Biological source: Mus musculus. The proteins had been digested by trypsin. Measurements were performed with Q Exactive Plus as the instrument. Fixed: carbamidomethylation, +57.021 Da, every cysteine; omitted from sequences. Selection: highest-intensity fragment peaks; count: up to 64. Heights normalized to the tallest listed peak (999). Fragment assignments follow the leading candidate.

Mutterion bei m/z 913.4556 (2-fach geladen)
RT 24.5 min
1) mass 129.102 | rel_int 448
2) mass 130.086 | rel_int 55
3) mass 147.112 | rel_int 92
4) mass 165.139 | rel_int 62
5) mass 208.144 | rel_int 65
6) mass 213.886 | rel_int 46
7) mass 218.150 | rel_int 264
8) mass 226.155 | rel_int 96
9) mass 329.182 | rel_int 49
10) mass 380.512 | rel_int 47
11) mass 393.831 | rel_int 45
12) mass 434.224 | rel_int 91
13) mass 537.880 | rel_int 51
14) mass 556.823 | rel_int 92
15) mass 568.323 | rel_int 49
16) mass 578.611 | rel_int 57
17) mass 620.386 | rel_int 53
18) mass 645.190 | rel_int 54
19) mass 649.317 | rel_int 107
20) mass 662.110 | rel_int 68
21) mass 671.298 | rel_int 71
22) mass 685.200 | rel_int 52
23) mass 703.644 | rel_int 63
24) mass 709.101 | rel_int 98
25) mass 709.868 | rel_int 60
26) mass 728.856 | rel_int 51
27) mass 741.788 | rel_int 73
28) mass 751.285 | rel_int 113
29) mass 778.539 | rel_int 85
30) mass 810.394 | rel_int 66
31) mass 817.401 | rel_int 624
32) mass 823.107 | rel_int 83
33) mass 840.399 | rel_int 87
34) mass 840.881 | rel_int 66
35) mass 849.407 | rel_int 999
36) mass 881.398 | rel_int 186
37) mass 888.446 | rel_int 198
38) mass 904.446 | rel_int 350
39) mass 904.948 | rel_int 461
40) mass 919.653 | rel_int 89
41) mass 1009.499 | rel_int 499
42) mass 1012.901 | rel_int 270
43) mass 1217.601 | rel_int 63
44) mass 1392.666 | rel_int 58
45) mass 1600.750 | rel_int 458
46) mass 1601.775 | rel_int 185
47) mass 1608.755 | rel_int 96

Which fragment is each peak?
y1 +K	147.112
y2 +A	218.150
y4 +SE	434.224
y6 +TN	649.317
y8 +PA	817.401
y9 +A	888.446
y16	1600.750
y17++ +P	849.407
b2 +KP	226.155
b8	810.394
b10 +QA	1009.499
b14	1392.666
b16 +SE	1608.755
b17++ +A	840.399
y1-H2O	129.102
y1-NH3	130.086
y3-H2O	329.182
y17-NH3++	840.881
b2-H2O	208.144
precursor-H2O++	904.446
precursor-NH3++	904.948

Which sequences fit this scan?
KPPTANNSQAPATNSEAK (0.99)

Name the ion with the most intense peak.
The ion y17++ accounts for m/z 849.407: the last 17 residues (PPTANNSQAPATNSEAK), charge 2+.

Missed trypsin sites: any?
There are none.